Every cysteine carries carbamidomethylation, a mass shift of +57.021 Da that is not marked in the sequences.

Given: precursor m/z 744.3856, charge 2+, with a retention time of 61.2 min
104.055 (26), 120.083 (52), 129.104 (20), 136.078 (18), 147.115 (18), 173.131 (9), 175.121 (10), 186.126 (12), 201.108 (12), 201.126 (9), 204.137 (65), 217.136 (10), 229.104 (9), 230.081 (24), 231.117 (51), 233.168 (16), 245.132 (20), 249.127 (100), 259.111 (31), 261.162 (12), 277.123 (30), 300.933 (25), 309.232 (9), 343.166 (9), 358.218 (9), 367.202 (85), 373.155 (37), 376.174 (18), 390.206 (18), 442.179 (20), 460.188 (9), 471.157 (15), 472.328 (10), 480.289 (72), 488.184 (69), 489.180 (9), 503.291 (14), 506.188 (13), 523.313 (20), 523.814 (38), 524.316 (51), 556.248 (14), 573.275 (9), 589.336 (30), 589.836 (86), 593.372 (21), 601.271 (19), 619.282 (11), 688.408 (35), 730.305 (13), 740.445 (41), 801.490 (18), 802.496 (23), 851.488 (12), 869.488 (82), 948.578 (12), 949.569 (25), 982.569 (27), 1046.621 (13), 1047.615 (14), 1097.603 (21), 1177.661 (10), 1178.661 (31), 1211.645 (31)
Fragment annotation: 147.115 y1 +K, 204.137 y2 +G, 367.202 y3 +Y, 480.289 y4 +L, 593.372 y5 +I, 740.445 y6 +F, 869.488 y7 +E, 982.569 y8 +I, 1097.603 y9 +D, 1211.645 y10 +N, 277.123 b2 +EF, 506.188 b4 +ND, 619.282 b5 +I, 129.104 y1-H2O, 186.126 y2-H2O, 851.488 y7-H2O, 259.111 b2-H2O, 373.155 b3-H2O, 488.184 b4-H2O, 601.271 b5-H2O, 730.305 b6-H2O, 249.127 a2, 230.081 internal ND, 233.168 internal FI-CO, 261.162 internal FI, 343.166 internal NDI, 390.206 internal IEF, 503.291 internal IEFI, 120.083 imm F, 136.078 imm Y
Best match: EFNDIEFILYGK, probability 0.99
Mods: none
Error: +14.9 ppm
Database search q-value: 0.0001
Protein: Phosphate acyltransferase (plsX, A0AAW8R9F9)
Location: 27-38
Organism: Carnobacterium divergens
Order taken from the database: E1-F2

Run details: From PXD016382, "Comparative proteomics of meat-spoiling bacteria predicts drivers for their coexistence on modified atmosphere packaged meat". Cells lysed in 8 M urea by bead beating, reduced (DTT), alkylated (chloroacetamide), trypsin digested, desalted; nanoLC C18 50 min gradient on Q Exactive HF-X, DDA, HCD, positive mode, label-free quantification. Digestion enzyme: trypsin. Instrument: Q Exactive HF-X, HCD.